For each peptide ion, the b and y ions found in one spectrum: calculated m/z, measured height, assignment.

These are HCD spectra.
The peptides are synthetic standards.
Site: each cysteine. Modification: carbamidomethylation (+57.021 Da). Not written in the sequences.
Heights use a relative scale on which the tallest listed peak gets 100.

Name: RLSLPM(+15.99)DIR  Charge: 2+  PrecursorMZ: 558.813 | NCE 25
175.12 | 3 "y1"; 288.20 | 100 "y2"; 470.31 | 1 "b4"; 829.42 | 47 "b7"; 942.51 | 1 "b8"

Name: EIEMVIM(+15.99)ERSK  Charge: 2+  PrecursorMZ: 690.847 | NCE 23
372.18 | 67 "b3"; 503.22 | 33 "b4"; 505.26 | 33 "y8^2"; 569.78 | 100 "y9^2"; 602.29 | 33 "b5"; 666.32 | 67 "y5"
779.41 | 100 "y6"; 878.48 | 67 "y7"; 1009.52 | 33 "y8"; 1138.56 | 67 "y9"

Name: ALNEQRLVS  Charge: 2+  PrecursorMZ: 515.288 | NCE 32
106.05 | 5 "y1"; 185.13 | 25 "b2"; 205.12 | 5 "y2"; 299.17 | 6 "b3"; 356.69 | 16 "b6^2"; 428.21 | 2 "b4"
474.30 | 9 "y4"; 602.36 | 29 "y5"; 712.37 | 22 "b6"; 731.40 | 28 "y6"; 825.46 | 22 "b7"; 845.45 | 100 "y7"
924.53 | 2 "b8"; 958.53 | 3 "y8"

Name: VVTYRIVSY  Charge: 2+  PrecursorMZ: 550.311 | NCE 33
182.08 | 17 "y1"; 199.14 | 20 "b2"; 269.11 | 18 "y2"; 300.19 | 2 "b3"; 619.36 | 7 "b5"; 637.37 | 5 "y5"
732.44 | 7 "b6"; 800.43 | 12 "y6"; 831.51 | 11 "b7"; 901.48 | 100 "y7"; 918.54 | 4 "b8"; 1000.55 | 11 "y8"

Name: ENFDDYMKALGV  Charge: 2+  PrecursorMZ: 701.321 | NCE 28
118.09 | 29 "y1"; 175.11 | 100 "y2"; 244.09 | 96 "b2"; 288.19 | 30 "y3"; 487.32 | 51 "y5"; 618.36 | 66 "y6"
781.43 | 48 "y7"; 896.45 | 40 "y8"; 1011.48 | 81 "y9"; 1114.45 | 58 "b9"; 1158.55 | 70 "y10"; 1227.54 | 29 "b10"

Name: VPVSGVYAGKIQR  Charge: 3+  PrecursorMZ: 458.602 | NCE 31
175.12 | 6 "y1"; 197.13 | 26 "b2"; 296.20 | 2 "b3"; 301.19 | 5 "y5^2"; 303.18 | 5 "y2"; 336.71 | 5 "y6^2"
416.26 | 15 "y3"; 418.24 | 23 "y7^2"; 440.25 | 7 "b5"; 467.78 | 6 "y8^2"; 496.29 | 13 "y9^2"; 539.80 | 100 "y10^2"
544.36 | 4 "y4"; 589.34 | 40 "y11^2"; 601.38 | 30 "y5"; 637.86 | 20 "y12^2"; 672.42 | 27 "y6"; 835.48 | 35 "y7"
934.55 | 2 "y8"; 991.57 | 7 "y9"; 1078.60 | 17 "y10"

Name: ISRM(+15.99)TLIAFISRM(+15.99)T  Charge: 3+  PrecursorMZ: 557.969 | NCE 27
120.07 | 22 "y1"; 201.12 | 6 "b2"; 267.10 | 5 "y2"; 303.16 | 14 "b5^2"; 312.16 | 14 "y5^2"; 359.70 | 30 "b6^2"
385.70 | 17 "y6^2"; 416.24 | 16 "b7^2"; 421.22 | 8 "y7^2"; 423.20 | 13 "y3"; 451.76 | 16 "b8^2"; 504.26 | 6 "b4"
510.23 | 100 "y4"; 605.31 | 31 "b5"; 623.32 | 99 "y5"; 703.40 | 6 "b12^2"; 718.39 | 90 "b6"; 770.39 | 87 "y6"
776.92 | 8 "b13^2"; 779.91 | 6 "y13^2"; 831.48 | 57 "b7"; 841.42 | 96 "y7"; 902.51 | 48 "b8"; 954.51 | 22 "y8"
1049.58 | 25 "b9"

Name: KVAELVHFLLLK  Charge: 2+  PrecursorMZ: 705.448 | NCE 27
147.11 | 34 "y1"; 228.17 | 24 "b2"; 260.20 | 43 "y2"; 299.21 | 11 "b3"; 373.28 | 24 "y3"; 389.23 | 5 "b7^2"
428.25 | 12 "b4"; 435.28 | 2 "y7^2"; 462.77 | 17 "b8^2"; 486.36 | 12 "y4"; 519.31 | 50 "b9^2"; 541.33 | 20 "b5"
556.35 | 4 "y9^2"; 575.85 | 91 "b10^2"; 591.87 | 65 "y10^2"; 632.39 | 41 "b11^2"; 633.43 | 22 "y5"; 640.40 | 28 "b6"
641.40 | 71 "y11^2"; 770.49 | 55 "y6"; 777.46 | 13 "b7"; 869.56 | 41 "y7"; 924.53 | 15 "b8"; 982.64 | 33 "y8"
1037.61 | 27 "b9"; 1111.69 | 28 "y9"; 1150.70 | 38 "b10"; 1182.72 | 100 "y10"; 1263.78 | 26 "b11"; 1281.79 | 30 "y11"